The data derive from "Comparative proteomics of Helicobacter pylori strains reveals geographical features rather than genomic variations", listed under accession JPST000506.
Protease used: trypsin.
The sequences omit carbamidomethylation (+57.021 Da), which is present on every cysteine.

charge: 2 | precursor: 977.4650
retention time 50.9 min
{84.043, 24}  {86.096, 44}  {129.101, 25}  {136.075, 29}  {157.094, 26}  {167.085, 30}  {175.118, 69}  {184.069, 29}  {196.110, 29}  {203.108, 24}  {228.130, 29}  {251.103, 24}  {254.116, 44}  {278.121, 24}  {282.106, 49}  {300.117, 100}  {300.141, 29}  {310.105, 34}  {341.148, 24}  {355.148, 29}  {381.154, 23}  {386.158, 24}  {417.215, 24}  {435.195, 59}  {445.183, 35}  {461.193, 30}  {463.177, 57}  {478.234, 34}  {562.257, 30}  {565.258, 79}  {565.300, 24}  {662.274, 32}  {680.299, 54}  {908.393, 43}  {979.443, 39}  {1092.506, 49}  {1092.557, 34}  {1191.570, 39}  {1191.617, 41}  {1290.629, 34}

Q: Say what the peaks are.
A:
175.118  y1
478.234  y4
565.258  y5
680.299  y6
908.393  y8
979.443  y9
1092.506  y10
1191.570  y11
1290.629  y12
386.158  b4
461.193  y4-NH3
662.274  y6-H2O
184.069  b2-H2O
282.106  b3-NH3
300.117  internal PSD
463.177  internal PSDY
562.257  internal PSDYV
86.096  L/I immonium
136.075  Y immonium

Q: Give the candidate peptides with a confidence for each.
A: NSPSDYVVLAIDDSSTDR
ID confidence: near certain
Close rivals: none

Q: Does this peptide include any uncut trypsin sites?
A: Missed cleavages: none.

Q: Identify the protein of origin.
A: histidine kinase (BB413_04215, A0A2A6XHC2, Helicobacter pylori), residues 687 to 704; it is shared, with other genes numbering 7.

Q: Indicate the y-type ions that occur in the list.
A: y1, y4, y5, y6, y8, y9, y10, y11 and y12.

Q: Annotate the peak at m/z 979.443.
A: The peak at m/z 979.443 is assigned to y9, which represents the last 9 residues (AIDDSSTDR), charge 1+.